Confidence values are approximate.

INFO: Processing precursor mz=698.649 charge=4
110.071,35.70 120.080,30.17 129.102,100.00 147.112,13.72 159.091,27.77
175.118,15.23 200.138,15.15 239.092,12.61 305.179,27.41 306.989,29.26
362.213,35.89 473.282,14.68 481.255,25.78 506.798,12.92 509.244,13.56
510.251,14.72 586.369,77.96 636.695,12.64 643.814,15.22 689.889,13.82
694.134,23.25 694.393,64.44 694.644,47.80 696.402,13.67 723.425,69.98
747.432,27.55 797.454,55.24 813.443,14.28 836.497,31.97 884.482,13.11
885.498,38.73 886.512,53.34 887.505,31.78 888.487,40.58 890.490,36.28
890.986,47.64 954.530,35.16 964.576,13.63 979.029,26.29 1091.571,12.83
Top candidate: KNIDVWKKWTTLNSLQLHGLQLR
Confidence: 90%
Molecular formula: C128H207N37O33
Calculated monoisotopic mass: 2790.5657 Da
Explained intensity: 57%
Bond coverage: 10 of 22
Species: Homo sapiens
Explained peaks: 110.071 [immonium H], 159.091 [immonium W], 175.118 [y1], 362.213 [y6^2], 506.798 [b8^2], 586.369 [y5], 636.695 [y16^3], 694.134 [precursor-H2O^4], 694.393 [precursor-NH3^4], 694.644 [precursor-NH3^4 M+1], 696.402 [y12^2], 723.425 [y6], 797.454 [y14^2], 836.497 [y7], 884.482 [b7], 888.487 [y22^3], 890.490 [y15^2], 890.986 [y15^2 M+1], 954.530 [y16^2], 964.576 [y8]

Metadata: The sample material stems from Homo sapiens. Digestion of the proteins employed trypsin. Precursors were fragmented using HCD.